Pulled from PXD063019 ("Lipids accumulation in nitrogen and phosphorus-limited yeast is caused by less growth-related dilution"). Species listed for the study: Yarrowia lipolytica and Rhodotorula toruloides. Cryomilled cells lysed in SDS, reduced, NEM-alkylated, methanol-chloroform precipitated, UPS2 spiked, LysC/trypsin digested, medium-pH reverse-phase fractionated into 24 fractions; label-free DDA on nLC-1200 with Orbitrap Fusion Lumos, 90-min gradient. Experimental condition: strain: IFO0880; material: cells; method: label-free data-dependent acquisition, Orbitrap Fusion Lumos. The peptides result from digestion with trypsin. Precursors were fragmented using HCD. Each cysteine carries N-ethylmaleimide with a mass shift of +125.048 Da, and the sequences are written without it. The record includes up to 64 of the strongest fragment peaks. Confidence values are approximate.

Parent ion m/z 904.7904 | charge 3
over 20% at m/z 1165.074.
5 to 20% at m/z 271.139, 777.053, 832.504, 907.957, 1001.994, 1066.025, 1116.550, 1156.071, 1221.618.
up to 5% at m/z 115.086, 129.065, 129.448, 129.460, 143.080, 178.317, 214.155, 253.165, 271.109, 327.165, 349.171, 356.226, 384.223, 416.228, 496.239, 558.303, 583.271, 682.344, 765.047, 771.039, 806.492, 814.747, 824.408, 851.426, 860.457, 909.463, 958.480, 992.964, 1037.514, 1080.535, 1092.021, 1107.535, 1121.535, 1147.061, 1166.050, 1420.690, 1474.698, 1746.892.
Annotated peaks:
* 115.09 = a2
* 129.07 = GA internal
* 143.08 = b2
* 271.14 = b3
* 327.17 = PTGA internal
* 349.17 = y3
* 356.23 = a4
* 384.22 = b4
* 496.24 = y4
* 583.27 = y5
* 682.34 = y6
* 814.75 = y23+++
* 907.96 = y16++
* 909.46 = y8
* 958.48 = y17++
* 1001.99 = y18++
* 1037.51 = y19++
* 1066.03 = y20++
* 1107.54 = y21-H2O++
* 1116.55 = y21++
* 1156.07 = y22-H2O++
* 1165.07 = y22++
* 1221.62 = y23++
* 1474.70 = y13
Call: AAQLPTGASTPSRPQPQDNIVSFSDK
Est. probability: 99%
PTMs: none | Chemical formula: C116H186N34O41 | Calculated monoisotopic mass: 2711.3515 Da | Explained intensity: 77% | Cleavages seen: 15 of 25 | Neutral mass: 2711.349 Da